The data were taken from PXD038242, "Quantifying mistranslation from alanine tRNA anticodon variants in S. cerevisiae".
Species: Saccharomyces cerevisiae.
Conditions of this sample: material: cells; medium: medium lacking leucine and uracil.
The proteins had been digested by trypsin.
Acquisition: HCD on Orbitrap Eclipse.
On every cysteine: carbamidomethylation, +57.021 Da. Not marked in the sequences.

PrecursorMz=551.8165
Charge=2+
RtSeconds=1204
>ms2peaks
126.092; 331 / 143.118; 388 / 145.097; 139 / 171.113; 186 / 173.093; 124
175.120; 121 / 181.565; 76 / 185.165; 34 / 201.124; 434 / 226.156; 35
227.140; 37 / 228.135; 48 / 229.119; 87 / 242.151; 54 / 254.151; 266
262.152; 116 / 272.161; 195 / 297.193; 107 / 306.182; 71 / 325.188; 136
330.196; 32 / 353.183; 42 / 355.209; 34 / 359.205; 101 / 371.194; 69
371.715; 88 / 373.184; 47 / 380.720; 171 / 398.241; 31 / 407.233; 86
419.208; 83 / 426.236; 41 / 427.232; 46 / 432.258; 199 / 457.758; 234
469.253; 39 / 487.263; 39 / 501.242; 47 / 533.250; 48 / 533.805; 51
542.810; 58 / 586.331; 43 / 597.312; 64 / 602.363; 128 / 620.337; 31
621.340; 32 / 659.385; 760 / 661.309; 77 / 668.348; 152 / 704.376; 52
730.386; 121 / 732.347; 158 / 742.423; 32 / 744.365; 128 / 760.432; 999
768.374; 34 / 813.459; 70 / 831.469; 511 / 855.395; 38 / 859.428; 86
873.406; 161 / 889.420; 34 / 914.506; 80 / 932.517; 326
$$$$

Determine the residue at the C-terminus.
It is arginine (R).

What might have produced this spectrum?
1) GLTATGK[Acetyl]K[Acetyl]SR, 0.90

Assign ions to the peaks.
| m/z | ion |
|---|---|
| 126.092 | imm(K(ac)-NH3) |
| 143.118 | a2 |
| 145.097 | internal-TA-CO |
| 171.113 | b2 |
| 173.093 | internal-TA |
| 175.120 | y1 |
| 228.135 | internal-GK[Acetyl] |
| 254.151 | b3-H2O |
| 262.152 | y2 |
| 272.161 | b3 |
| 325.188 | b4-H2O |
| 330.196 | y5++ |
| 371.715 | y6-H2O++ |
| 380.720 | y6++ |
| 398.241 | internal-GK[Acetyl]K[Acetyl] |
| 407.233 | y7-H2O++ |
| 426.236 | b5-H2O |
| 432.258 | y3 |
| 457.758 | y8-H2O++ |
| 542.810 | precursor-H2O++ |
| 602.363 | y4 |
| 659.385 | y5 |
| 742.423 | y6-H2O |
| 760.432 | y6 |
| 813.459 | y7-H2O |
| 831.469 | y7 |
| 914.506 | y8-H2O |
| 932.517 | y8 |

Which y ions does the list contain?
y1, y2, y3, y4, y5, y6, y7 and y8.

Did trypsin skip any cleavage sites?
No missed cleavages.

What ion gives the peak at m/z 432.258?
At m/z 432.258 the ion is y3, which denotes the last 3 residues (KSR), charge 1+.

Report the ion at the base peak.
Ion: y6. m/z: 760.432. Corresponds to the last 6 residues (TGKKSR), charge 1+.